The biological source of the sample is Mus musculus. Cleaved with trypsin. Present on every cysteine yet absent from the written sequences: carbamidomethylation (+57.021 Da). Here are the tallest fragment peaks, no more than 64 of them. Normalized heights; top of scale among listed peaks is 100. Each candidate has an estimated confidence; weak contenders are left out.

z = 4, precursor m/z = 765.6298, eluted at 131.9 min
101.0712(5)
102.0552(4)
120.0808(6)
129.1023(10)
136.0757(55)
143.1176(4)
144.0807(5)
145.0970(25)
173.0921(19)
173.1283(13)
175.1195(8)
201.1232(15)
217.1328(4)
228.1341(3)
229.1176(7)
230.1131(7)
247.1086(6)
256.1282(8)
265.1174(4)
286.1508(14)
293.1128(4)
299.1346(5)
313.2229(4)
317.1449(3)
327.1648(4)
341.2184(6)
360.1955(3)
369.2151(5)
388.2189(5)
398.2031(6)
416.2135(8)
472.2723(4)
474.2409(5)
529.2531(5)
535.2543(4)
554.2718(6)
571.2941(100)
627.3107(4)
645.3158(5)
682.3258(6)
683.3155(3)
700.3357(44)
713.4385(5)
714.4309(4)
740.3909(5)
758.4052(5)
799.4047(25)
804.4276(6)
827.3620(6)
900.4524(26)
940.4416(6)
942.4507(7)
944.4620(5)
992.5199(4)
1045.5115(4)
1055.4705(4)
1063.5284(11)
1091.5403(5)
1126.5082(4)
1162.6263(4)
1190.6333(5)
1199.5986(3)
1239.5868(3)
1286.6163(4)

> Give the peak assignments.
Imm-Q 101.0712 | Imm-E 102.0552 | Imm-Y 136.0757 | a2 145.0970 | b2 173.0921 | internal VT-CO 173.1283 | y1 175.1195 | internal VT 201.1232 | internal DI 229.1176 | internal TQ 230.1131 | internal YT-H2O 247.1086 | internal YT 265.1174 | y5^2+ 286.1508 | internal YE 293.1128 | b4-H2O 299.1346 | b4 317.1449 | y3 360.1955 | a5 388.2189 | b5-H2O 398.2031 | b5 416.2135 | y4 474.2409 | internal KYQD 535.2543 | y5-NH3 554.2718 | y5 571.2941 | b7-H2O 627.3107 | b7 645.3158 | y6-H2O 682.3258 | y6-NH3 683.3155 | y6 700.3357 | b8-H2O 740.3909 | b8 758.4052 | y7 799.4047 | y8 900.4524 | b17^2+ 942.4507 | b10 944.4620 | y9-H2O 1045.5115

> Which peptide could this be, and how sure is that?
TASGVTQLADIYEKYQDLYTVEPNNAR (98%)

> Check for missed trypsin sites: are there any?
1, namely after K14.